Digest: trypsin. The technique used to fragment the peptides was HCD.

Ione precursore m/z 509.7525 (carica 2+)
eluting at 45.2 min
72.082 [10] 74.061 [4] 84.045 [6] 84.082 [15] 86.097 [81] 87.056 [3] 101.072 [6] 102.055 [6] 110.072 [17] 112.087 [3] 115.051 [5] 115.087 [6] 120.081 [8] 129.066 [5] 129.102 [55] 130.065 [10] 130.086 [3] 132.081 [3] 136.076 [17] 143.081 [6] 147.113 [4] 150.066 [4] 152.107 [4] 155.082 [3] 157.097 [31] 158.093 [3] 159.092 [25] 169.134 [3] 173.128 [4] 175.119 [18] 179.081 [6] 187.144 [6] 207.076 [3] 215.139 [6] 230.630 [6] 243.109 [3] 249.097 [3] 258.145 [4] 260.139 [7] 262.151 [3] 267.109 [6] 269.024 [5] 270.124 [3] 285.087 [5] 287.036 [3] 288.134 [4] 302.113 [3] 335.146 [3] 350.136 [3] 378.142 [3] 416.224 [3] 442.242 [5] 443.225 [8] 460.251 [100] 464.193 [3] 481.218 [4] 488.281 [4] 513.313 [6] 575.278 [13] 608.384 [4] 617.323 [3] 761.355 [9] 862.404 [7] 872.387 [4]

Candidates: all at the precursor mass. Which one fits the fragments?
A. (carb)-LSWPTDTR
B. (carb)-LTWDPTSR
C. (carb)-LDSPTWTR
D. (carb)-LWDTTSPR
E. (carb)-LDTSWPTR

Answer B: (carb)-LTWDPTSR. Tally of matched b and y ions: 3 for A, 9 for B, 3 for C, 5 for D and 3 for E.

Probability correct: 99%
Peak identities: y4 = 460.251, imm L/I = 86.097, a1 = 129.102, b1 = 157.097, imm W = 159.092, y1 = 175.119, y5 = 575.278, y6 = 761.355, y4-NH3 = 443.225, y7 = 862.404, TW-CO internal = 260.139, y4(2+) = 230.630, y4-H2O = 442.242, imm T = 74.061, TW internal = 288.134, b2 = 258.145, imm R-NH3 = 112.087, WD internal = 302.113, TW-H2O internal = 270.124, y2 = 262.151, y1-NH3 = 158.093